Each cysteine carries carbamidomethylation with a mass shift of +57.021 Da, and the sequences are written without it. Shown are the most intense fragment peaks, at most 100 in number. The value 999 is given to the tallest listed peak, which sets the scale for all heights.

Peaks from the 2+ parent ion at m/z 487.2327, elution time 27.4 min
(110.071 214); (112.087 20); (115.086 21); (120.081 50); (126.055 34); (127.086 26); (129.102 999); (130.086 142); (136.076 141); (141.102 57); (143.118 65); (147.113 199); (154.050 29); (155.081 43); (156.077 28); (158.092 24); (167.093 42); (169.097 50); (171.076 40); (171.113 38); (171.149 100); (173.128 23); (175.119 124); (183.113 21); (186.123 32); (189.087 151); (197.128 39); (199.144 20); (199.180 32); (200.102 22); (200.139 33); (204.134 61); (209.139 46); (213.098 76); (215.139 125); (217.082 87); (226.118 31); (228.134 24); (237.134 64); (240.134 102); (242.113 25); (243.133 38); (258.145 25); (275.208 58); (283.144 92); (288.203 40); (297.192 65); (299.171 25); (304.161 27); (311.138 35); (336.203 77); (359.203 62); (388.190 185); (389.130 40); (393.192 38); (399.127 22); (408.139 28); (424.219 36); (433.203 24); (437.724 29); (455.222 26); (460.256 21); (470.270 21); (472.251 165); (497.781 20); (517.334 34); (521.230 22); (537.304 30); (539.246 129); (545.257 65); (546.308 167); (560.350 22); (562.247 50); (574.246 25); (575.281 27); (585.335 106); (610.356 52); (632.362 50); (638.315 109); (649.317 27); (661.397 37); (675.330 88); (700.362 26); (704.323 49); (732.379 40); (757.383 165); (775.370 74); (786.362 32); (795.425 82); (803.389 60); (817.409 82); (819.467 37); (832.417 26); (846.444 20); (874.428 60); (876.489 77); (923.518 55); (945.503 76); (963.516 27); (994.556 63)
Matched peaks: 175.119 = y1 +R, 304.161 = y2 +E, 472.251 = y4 +PA, 585.335 = y5 +I, 700.362 = y6 +D, 757.383 = y7 +G, 217.082 = b2 +SE, 389.130 = b4 +GD, 158.092 = y1-NH3, 455.222 = y4-NH3, 189.087 = a2, 112.087 = immonium R-NH3
Best match: SEGDIPAER
Match confidence: highly likely
Calculated monoisotopic mass: 972.4512 Da
Mass error: -0.4 ppm
Explained intensity: 14%
Protein match: Sodium/potassium/calcium exchanger 1 (SLC24A1, Q28139)
Location: 784-792
Taxon: Bos taurus
Observed mass: 972.451 Da
Cleavage: one end was not made by the enzyme

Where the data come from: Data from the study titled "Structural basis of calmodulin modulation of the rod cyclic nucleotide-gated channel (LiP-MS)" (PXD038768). Taxonomy: Bos taurus. The sample: material: rod outer segment membranes. Proteins were cut into peptides with trypsin. Data were collected with HCD fragmentation on Orbitrap Exploris 480.